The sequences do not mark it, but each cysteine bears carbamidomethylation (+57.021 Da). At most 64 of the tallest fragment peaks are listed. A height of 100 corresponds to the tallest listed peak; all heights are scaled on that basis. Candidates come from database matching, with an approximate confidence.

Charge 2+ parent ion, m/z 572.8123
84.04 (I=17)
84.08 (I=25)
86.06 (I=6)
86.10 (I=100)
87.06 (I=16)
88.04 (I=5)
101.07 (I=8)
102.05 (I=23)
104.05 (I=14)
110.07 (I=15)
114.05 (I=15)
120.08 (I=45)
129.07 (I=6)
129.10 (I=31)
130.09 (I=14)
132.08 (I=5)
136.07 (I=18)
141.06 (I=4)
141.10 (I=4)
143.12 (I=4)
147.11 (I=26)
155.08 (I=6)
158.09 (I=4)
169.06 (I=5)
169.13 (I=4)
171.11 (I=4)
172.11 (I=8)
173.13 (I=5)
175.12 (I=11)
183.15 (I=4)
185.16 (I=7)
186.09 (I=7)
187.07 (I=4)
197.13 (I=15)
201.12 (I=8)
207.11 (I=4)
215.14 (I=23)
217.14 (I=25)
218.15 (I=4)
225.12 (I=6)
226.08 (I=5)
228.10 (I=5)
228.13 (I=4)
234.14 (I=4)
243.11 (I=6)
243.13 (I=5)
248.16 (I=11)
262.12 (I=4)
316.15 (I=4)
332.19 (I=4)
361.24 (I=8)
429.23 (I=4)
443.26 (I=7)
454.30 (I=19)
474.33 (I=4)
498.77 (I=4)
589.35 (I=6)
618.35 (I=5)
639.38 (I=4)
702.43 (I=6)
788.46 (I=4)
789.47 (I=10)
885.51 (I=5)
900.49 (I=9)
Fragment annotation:
147.11 → y1 +K
454.30 → y4 +PPL
639.38 → y6 +NA
900.49 → y8 +NF
129.10 → y1-18
130.09 → y1-17
217.14 → a2
84.08 → immonium K-17
86.10 → immonium L/I
87.06 → immonium N
104.05 → immonium M
120.08 → immonium F
Rank 1: MLNFNAPPLK
P(correct): 45%
Next best: something unlisted - 55%
Precursor neutral mass: 1143.610 Da

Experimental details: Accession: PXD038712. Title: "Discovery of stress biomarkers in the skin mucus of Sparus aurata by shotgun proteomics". The origin of the sample is Sparus aurata. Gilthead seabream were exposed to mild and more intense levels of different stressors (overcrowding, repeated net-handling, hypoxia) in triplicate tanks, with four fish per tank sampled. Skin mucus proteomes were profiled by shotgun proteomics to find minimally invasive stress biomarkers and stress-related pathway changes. Experimental condition: material: skin mucus; treatment: hypoxia. Proteolysis was carried out with trypsin. The measurements were made on Q Exactive.